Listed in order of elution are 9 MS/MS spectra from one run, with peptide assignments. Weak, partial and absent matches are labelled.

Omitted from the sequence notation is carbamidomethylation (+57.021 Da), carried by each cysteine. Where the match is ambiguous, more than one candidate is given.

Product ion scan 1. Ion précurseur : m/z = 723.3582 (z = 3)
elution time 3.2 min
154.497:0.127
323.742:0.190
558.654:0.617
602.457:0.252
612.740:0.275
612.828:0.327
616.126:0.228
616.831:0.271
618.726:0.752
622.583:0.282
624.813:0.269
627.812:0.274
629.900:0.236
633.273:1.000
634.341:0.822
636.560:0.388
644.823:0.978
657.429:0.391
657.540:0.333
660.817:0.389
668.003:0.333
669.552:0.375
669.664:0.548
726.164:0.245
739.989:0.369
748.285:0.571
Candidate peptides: no peptide assigned

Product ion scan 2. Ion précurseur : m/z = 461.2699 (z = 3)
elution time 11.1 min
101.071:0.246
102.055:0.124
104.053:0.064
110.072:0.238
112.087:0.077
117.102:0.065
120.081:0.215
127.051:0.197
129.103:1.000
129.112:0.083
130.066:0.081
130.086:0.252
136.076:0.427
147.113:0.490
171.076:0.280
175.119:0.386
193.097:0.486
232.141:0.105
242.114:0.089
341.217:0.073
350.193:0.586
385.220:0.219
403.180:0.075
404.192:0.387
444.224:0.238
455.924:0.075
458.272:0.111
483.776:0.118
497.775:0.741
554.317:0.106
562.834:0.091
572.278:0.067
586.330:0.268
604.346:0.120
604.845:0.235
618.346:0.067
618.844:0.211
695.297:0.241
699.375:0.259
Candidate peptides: unassigned

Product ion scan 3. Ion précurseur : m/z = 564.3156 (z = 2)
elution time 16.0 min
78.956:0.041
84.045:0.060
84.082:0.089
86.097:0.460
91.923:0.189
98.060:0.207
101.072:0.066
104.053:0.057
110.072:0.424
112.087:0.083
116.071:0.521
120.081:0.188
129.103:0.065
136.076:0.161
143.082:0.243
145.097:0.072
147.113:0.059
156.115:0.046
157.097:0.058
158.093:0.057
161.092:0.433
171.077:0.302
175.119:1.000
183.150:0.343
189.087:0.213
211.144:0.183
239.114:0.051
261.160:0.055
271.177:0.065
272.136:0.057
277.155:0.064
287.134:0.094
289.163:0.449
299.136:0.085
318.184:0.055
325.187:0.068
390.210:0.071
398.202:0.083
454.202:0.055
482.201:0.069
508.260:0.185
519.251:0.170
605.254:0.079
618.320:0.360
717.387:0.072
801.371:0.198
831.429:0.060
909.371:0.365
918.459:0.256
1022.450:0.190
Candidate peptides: {"LPLWVESQR": "moderate, 80%", "something unlisted": "very weak, 20%"}
Assigned peaks: y1 175.119 | immonium L/I 86.097 | y5 618.320 | a2 183.150 | b2 211.144 | y4 519.251 | immonium R-17 112.087 | y3 390.210 | immonium Q 101.072 | immonium E-18 84.045 | y1-17 158.093

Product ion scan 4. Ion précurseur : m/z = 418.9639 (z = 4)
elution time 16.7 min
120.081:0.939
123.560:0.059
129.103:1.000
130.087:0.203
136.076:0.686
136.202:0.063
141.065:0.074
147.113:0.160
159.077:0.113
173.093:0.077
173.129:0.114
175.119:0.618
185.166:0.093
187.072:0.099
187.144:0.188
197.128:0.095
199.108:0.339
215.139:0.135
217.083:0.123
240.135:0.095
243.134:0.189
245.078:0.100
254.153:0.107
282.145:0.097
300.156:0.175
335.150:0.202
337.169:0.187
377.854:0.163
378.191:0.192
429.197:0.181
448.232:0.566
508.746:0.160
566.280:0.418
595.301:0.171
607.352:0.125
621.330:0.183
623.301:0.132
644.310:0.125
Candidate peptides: unassigned

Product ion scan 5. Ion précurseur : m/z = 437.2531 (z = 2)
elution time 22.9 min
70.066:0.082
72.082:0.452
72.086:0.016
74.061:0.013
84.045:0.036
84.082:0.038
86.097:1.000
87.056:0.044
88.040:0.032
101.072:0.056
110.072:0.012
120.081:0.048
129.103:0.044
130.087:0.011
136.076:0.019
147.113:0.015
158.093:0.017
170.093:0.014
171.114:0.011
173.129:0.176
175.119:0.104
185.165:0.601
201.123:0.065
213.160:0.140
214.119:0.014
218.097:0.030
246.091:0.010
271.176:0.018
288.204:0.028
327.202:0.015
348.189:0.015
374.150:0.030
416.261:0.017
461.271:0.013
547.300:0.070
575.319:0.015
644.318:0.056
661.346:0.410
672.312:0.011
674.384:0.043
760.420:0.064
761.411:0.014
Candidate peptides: {"LVNLCVR": "weak, 55%", "something unlisted": "weak, 45%"}
Assigned peaks: immonium L/I 86.097 | a2 185.165 | immonium V 72.082 | y5 661.346 | b2 213.160 | y1 175.119 | y4 547.300 | y6 760.420 | y5-17 644.318 | immonium N 87.056 | y1-17 158.093 | b3 327.202 | VN internal 214.119

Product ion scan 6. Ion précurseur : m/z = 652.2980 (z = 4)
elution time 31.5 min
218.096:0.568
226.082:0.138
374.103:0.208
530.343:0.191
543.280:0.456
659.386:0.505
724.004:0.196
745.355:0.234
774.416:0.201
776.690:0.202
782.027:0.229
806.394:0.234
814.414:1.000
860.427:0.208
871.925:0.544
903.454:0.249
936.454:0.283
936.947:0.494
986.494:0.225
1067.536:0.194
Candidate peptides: no confident match

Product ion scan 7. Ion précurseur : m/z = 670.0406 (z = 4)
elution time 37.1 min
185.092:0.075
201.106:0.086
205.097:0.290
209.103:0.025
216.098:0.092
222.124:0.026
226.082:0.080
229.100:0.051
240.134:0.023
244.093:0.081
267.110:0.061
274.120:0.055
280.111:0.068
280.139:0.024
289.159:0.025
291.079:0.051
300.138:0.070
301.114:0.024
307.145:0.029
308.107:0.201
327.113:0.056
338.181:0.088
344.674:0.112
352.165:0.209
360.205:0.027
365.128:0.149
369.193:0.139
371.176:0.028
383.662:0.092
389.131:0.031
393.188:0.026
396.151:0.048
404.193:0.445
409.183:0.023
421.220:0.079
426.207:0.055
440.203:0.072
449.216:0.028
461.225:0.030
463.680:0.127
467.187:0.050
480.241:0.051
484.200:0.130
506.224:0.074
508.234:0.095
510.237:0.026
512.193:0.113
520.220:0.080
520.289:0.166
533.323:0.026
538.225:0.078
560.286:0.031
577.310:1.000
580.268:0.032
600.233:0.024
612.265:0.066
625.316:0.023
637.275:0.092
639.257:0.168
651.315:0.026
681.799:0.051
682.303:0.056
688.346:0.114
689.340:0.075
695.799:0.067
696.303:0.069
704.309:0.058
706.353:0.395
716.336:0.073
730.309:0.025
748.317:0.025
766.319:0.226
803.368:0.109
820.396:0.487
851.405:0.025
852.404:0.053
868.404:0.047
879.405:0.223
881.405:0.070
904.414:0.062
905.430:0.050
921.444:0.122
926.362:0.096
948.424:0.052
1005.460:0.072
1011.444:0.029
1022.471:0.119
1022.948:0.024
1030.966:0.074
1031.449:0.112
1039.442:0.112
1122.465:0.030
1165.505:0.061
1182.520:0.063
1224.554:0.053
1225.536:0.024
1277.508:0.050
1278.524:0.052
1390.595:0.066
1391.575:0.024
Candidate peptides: none found

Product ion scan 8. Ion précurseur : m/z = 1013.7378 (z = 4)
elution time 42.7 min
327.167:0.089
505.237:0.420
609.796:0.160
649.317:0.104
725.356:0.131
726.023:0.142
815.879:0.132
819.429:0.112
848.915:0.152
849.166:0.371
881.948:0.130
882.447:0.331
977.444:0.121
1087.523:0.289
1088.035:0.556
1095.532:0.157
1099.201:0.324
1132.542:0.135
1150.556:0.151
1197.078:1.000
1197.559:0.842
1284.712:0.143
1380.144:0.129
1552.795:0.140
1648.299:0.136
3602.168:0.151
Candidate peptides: no peptide assigned

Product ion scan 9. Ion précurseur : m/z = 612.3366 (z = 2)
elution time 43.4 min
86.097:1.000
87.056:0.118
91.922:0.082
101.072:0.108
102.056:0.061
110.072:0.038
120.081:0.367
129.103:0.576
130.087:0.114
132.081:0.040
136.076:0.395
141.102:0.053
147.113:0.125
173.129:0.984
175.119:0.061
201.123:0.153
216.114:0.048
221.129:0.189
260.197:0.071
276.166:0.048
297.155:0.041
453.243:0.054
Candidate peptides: no confident match

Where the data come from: Derived from Mus musculus. The peptides come from proteins digested with trypsin. The measurements were made on Q Exactive.